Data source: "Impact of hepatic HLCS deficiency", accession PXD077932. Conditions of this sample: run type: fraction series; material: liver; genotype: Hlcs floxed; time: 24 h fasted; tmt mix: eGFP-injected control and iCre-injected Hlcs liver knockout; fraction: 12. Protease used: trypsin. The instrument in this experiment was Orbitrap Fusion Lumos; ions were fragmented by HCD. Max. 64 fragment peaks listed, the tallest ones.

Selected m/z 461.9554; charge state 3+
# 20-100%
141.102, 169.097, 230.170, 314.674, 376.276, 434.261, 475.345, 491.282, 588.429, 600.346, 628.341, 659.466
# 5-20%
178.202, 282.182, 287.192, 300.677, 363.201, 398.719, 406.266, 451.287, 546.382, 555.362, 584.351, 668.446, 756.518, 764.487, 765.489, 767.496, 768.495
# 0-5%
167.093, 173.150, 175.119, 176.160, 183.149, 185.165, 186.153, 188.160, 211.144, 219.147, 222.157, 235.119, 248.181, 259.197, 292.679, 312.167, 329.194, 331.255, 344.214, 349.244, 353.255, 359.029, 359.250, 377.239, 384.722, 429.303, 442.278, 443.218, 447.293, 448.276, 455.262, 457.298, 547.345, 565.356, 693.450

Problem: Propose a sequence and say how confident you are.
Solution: [+229.1629]-GFGHPALVK[+229.1629] (prob. 99%)

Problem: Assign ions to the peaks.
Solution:
* 491.282 = b3
* 600.346 = a4
* 376.276 = y1
* 475.345 = y2
* 628.341 = b4
* 588.429 = y3
* 659.466 = y4
* 230.170 = cleaved tag
* 169.097 = internal PA
* 434.261 = b2
* 141.102 = internal PA-CO
* 314.674 = b4++
* 406.266 = a2
* 756.518 = y5
* 287.192 = b1
* 282.182 = internal PAL
* 398.719 = b6++
* 363.201 = b5++
* 447.293 = y6++
* 259.197 = a1
* 359.250 = y1-NH3
* 455.262 = b7++
* 235.119 = internal HP